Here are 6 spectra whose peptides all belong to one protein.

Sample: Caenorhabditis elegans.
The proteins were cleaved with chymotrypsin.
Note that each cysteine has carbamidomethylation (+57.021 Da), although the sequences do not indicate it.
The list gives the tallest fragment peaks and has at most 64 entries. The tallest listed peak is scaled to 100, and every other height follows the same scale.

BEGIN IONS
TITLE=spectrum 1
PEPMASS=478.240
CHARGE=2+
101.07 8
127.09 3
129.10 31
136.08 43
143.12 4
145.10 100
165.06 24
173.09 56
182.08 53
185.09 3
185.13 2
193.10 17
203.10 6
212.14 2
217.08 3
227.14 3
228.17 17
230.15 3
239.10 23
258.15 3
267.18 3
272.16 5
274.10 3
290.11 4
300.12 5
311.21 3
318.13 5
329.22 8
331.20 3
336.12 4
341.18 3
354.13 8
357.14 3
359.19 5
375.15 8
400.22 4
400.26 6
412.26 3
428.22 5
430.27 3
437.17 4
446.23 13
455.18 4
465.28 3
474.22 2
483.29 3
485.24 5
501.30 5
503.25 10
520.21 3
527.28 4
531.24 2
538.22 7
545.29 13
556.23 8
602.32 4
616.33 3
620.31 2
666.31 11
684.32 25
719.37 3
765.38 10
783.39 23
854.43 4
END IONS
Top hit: TAVKTTDGY
Confidence: firm
Marked peaks: 136.08 imm Y | 145.10 a2 | 173.09 b2 | 182.08 y1 | 185.09 internal TT-H2O | 203.10 internal TT | 212.14 internal KT-H2O | 217.08 internal TD | 228.17 internal VK | 230.15 internal KT | 239.10 y2 | 272.16 b3 | 274.10 internal TDG | 300.12 internal TTD-H2O | 311.21 internal VKT-H2O | 318.13 internal TTD | 329.22 internal VKT | 331.20 internal KTT | 336.12 y3-H2O | 354.13 y3 | 359.19 b7^2 | 375.15 internal TTDG | 400.26 b4 | 430.27 internal VKTT | 437.17 y4-H2O | 446.23 internal KTTD | 455.18 y4 | 483.29 b5-H2O | 501.30 b5 | 538.22 y5-H2O | 556.23 y5 | 666.31 y6-H2O | 684.32 y6 | 765.38 y7-H2O | 783.39 y7 | 854.43 y8

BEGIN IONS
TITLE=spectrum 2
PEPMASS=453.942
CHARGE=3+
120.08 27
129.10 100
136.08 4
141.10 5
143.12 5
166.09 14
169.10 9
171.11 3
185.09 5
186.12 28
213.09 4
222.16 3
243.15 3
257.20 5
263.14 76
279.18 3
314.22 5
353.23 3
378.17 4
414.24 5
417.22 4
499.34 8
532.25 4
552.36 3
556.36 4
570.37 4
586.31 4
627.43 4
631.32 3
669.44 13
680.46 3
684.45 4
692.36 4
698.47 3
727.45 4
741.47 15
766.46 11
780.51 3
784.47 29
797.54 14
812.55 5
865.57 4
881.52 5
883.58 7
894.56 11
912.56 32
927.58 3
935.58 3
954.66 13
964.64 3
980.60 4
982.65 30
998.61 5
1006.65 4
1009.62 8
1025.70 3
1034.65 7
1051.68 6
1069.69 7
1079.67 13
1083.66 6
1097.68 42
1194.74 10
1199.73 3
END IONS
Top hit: GKKGGKKKAVDPF
Confidence: firm
Marked peaks: 120.08 imm F | 143.12 internal AV-CO | 166.09 y1 | 169.10 b2-NH3 | 171.11 internal AV | 185.09 internal DP-CO | 186.12 b2 | 213.09 internal DP | 243.15 internal KGG | 257.20 internal KK | 263.14 y2 | 314.22 b3 | 353.23 b4-H2O | 378.17 y3 | 414.24 internal KAVD | 556.36 b6 | 684.45 b7 | 812.55 b8 | 865.57 b9-H2O | 883.58 b9 | 954.66 a10 | 964.64 b10-H2O | 982.65 b10 | 1069.69 a11 | 1079.67 b11-H2O | 1097.68 b11 | 1194.74 b12

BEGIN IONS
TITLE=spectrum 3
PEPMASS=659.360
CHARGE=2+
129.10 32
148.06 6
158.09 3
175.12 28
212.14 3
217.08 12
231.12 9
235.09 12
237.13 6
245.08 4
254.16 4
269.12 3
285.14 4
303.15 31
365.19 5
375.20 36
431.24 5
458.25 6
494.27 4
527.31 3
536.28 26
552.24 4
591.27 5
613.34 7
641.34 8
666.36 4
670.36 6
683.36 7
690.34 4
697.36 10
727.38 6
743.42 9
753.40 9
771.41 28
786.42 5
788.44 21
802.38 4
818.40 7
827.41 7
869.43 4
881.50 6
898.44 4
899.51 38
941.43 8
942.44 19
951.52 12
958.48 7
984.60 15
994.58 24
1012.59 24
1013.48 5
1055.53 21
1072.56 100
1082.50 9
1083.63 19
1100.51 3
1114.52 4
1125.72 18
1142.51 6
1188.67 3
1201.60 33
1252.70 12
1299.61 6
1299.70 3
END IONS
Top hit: INRTQGTKIASE
Confidence: firm
Marked peaks: 148.06 y1 | 217.08 y2-H2O | 235.09 y2 | 613.34 b5 | 670.36 b6 | 743.42 a7 | 753.40 b7-H2O | 771.41 b7 | 881.50 b8-H2O | 899.51 b8 | 984.60 a9 | 994.58 b9-H2O | 1012.59 b9 | 1083.63 b10

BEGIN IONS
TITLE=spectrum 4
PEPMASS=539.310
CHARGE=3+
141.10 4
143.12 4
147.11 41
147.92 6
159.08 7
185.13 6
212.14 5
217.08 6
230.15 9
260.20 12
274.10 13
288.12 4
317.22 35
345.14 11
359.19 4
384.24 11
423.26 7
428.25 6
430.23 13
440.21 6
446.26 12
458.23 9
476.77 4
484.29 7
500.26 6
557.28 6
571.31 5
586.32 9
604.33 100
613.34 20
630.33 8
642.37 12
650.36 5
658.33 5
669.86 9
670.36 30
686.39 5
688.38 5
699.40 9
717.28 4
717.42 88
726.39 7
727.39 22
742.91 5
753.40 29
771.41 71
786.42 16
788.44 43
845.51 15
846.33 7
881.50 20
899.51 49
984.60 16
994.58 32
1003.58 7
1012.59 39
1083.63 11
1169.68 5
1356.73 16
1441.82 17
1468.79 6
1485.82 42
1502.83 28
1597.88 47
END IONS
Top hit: INRTQGTKIASEGLK
Confidence: firm
Marked peaks: 147.11 y1 | 159.08 internal GT | 185.13 internal IA | 212.14 internal TK-H2O | 217.08 internal SE | 230.15 internal TK | 260.20 y2 | 274.10 internal SEG | 288.12 internal ASE | 317.22 y3 | 345.14 internal ASEG | 384.24 b3 | 423.26 y8^2 | 428.25 y4-H2O | 446.26 y4 | 500.26 internal NRTQ | 586.32 y6-H2O | 604.33 y6 | 613.34 b5 | 642.37 a6 | 650.36 b12^2 | 669.86 b13-H2O^2 | 670.36 b6 | 686.39 y13-NH3^2 | 717.42 y7 | 742.91 y14-H2O^2 | 753.40 b7-H2O | 771.41 b7 | 845.51 y8 | 881.50 b8-H2O | 899.51 b8 | 984.60 a9 | 994.58 b9-H2O | 1003.58 y10 | 1012.59 b9 | 1083.63 b10 | 1356.73 b13 | 1502.83 y14

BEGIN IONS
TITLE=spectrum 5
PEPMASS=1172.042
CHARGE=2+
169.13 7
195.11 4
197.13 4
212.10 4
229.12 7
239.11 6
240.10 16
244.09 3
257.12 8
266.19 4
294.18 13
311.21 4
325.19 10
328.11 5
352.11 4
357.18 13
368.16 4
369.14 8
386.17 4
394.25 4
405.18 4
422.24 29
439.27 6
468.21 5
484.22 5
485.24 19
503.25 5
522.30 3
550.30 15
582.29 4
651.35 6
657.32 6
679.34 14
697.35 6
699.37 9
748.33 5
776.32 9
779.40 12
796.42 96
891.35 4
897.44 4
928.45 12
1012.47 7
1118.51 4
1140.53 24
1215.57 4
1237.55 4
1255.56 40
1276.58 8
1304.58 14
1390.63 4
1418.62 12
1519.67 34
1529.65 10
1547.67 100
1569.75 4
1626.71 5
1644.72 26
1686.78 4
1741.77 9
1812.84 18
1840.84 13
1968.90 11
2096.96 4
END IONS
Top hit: GADGEKVDRPDDYEPPVQQEV
Confidence: firm
Marked peaks: 169.13 internal PV-CO | 195.11 internal PP | 197.13 internal PV | 229.12 y2-H2O | 244.09 b3 | 257.12 internal QQ | 294.18 internal PPV | 325.19 internal PVQ | 328.11 internal PDD | 357.18 y3-H2O | 368.16 internal QQE-H2O | 386.17 internal QQE | 422.24 internal PPVQ | 484.22 internal DRPD | 485.24 y4-H2O | 503.25 y4 | 550.30 internal PPVQQ | 582.29 internal PVQQE | 657.32 b7 | 679.34 internal PPVQQE | 699.37 y6 | 779.40 y7-NH3 | 796.42 y7 | 928.45 b9 | 1140.53 b11 | 1237.55 b12-H2O | 1255.56 b12 | 1390.63 a13 | 1418.62 b13 | 1519.67 a14 | 1529.65 b14-H2O | 1547.67 b14 | 1626.71 b15-H2O | 1644.72 b15 | 1686.78 y14 | 1741.77 b16 | 1812.84 a17 | 1840.84 b17 | 1968.90 b18 | 2096.96 b19

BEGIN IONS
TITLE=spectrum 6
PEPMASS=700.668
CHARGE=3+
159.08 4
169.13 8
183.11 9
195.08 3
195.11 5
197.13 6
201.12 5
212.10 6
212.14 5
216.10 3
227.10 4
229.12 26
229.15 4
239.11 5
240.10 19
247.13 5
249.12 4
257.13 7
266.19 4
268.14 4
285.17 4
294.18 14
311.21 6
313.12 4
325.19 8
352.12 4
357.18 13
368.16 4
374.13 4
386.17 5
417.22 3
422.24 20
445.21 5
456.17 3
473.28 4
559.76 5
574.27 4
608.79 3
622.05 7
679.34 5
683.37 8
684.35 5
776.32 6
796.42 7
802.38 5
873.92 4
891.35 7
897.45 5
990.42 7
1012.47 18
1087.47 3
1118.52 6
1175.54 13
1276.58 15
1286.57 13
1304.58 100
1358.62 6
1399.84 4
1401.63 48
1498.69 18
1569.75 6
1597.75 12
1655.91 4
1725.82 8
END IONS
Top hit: GEKVDRPDDYEPPVQQEV
Confidence: firm
Marked peaks: 159.08 a2 | 169.13 internal PV-CO | 195.11 internal PP | 197.13 internal PV | 227.10 internal EP | 229.12 y2-H2O | 247.13 y2 | 257.13 internal QQ | 294.18 internal PPV | 325.19 internal PVQ | 357.18 y3-H2O | 368.16 internal QQE-H2O | 386.17 internal QQE | 422.24 internal PPVQ | 679.34 internal PPVQQE | 796.42 y7 | 897.45 b8 | 1012.47 b9 | 1175.54 b10 | 1276.58 a11 | 1286.57 b11-H2O | 1304.58 b11 | 1401.63 b12 | 1498.69 b13 | 1597.75 b14 | 1725.82 b15

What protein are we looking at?
Small ribosomal subunit protein eS1 (rps-3A, P48154).

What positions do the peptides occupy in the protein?
GKKGGKKKAVDPF (11-23), INRTQGTKIASE (47-58), INRTQGTKIASEGLK (47-61), TAVKTTDGY (123-131), GADGEKVDRPDDYEPPVQQEV (237-257), GEKVDRPDDYEPPVQQEV (240-257).

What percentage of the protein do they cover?
Coverage: 58 of 257 residues, 23%.